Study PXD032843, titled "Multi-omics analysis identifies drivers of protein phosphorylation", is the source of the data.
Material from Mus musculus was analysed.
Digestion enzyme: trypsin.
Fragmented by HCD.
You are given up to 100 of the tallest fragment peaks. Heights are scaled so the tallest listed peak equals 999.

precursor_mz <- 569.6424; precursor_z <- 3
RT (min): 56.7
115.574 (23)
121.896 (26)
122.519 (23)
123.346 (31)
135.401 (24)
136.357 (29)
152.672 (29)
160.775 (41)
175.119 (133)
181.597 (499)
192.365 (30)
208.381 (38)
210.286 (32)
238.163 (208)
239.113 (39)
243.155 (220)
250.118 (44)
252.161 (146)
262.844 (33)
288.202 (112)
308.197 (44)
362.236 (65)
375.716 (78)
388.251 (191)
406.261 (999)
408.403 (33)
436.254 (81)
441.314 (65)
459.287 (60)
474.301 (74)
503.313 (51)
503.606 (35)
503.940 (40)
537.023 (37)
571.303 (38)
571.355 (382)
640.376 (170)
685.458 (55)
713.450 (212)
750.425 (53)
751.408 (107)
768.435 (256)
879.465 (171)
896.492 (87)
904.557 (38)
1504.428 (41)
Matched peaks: y1+ +R 175.119 | y2+ +I 288.202 | y4+ +SV 474.301 | y5+ +P 571.355 | b1+ +(+304.21)-T 406.261 | b2+ +P 503.313 | b4+ +PL 713.450 | y6-H3PO4+ 640.376 | y7-H3PO4+ 768.435 | y8-H3PO4+ 896.492 | a4+ 685.458 | internal PPL 308.197 | internal PPLQ 436.254
Ranked matches:
  (+304.21)-TPPLQQS(+79.97)PSVIR (confidence 99%)
Error: -2.1 ppm
Protein: DENN domain-containing protein 5A (Dennd5a, Q6PAL8)
Protein's organism: Mus musculus
Residues whose order the peaks leave open: P3-L4, Q5-S7, S9-V10